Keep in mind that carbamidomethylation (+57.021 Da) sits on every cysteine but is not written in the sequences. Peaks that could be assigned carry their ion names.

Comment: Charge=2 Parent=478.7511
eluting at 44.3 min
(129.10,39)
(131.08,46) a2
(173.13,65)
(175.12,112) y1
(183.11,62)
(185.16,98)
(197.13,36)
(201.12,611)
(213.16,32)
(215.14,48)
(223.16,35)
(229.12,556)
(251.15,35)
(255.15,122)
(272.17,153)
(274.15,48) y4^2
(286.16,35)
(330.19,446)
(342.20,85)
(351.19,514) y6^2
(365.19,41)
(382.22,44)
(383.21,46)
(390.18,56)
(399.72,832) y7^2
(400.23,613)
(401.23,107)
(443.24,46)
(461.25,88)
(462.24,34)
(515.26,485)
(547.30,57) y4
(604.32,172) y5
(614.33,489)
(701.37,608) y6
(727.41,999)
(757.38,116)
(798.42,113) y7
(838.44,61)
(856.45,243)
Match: SAPPGPFQR 0.85; else SAPPGFPQR 0.15
The peaks leave doubt about the order of one residue pair.
Modified residues: none; Formula: C43H65N13O12; Calculated monoisotopic mass: 955.4876 Da; Error: +0.1 ppm; Cleavages seen: 5 of 8; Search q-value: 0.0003; Source protein: Putative diacyglycerol O-acyltransferase Rv3087 (Rv3087, P9WKB1); Organism: Mycobacterium tuberculosis; Order not shown by the fragments: S1-A2, P6-Q8
Probable second peptide in the scan: VELVDQPR (2+, m/z 478.26): b2 229.12, y2 272.17, b3 342.20, y4 515.26, y5 614.33, y6 727.41, y7 856.45

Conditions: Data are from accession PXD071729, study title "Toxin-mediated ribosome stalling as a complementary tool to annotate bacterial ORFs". This one is from Mycobacterium tuberculosis H37Rv. Digest: trypsin. Spectra from Orbitrap Eclipse.